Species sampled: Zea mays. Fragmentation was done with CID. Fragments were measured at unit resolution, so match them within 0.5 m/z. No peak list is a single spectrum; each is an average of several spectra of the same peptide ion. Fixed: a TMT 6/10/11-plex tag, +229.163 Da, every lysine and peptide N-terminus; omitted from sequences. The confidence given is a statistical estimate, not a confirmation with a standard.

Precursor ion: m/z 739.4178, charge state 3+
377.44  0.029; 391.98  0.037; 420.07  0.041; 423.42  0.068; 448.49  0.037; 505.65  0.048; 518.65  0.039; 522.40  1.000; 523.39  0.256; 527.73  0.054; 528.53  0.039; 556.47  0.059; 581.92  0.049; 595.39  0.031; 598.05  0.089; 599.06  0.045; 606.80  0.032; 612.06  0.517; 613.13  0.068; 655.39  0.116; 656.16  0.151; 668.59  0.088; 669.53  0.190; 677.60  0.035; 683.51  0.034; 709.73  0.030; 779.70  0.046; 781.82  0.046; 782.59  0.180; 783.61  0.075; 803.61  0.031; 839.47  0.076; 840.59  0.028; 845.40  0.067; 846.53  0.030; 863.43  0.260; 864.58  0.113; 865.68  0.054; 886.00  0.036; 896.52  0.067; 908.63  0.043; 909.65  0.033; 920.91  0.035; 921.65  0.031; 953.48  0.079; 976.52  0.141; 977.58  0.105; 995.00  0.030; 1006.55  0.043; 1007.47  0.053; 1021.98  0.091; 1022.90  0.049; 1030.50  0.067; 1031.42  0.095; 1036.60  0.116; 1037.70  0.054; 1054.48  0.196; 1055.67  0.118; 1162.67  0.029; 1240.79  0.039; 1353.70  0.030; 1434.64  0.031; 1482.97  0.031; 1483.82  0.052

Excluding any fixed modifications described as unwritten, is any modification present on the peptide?
Negative.

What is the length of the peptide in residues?
18 residues long.

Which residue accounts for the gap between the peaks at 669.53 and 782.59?
gap=113.06; residue=leucine or isoleucine (L/I); residue mass=113.08

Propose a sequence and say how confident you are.
LNVLLGGGTWLEPDPIHR - 0.99

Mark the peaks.
y4 = 522.40, y7 = 863.43, y8 = 976.52, y9 = 1162.67, y13 = 1434.64, b3 = 556.47, b4 = 669.53, b5 = 782.59, b6 = 839.47, b9 = 1054.48, b10 = 1240.79, b11 = 1353.70, b11++ = 677.60, b12 = 1482.97, b17++ = 1021.98, y7-H2O = 845.40, b9-H2O = 1036.60, b10-H2O++ = 612.06, b11-H2O++ = 668.59, y4 iso1 = 523.39, b5 iso1 = 783.61, b6 iso1 = 840.59, y7-H2O iso1 = 846.53, y7 iso1 = 864.58, y8 iso1 = 977.58, b9-H2O iso1 = 1037.70, b9 iso1 = 1055.67

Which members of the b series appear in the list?
b3, b4, b5, b6, b9, b10, b11, b12 and b17.

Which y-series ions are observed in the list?
y4, y7, y8, y9 and y13.

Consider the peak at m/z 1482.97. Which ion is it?
m/z 1482.97 corresponds to b12, i.e. the first 12 residues (LNVLLGGGTWLE), charge 1+.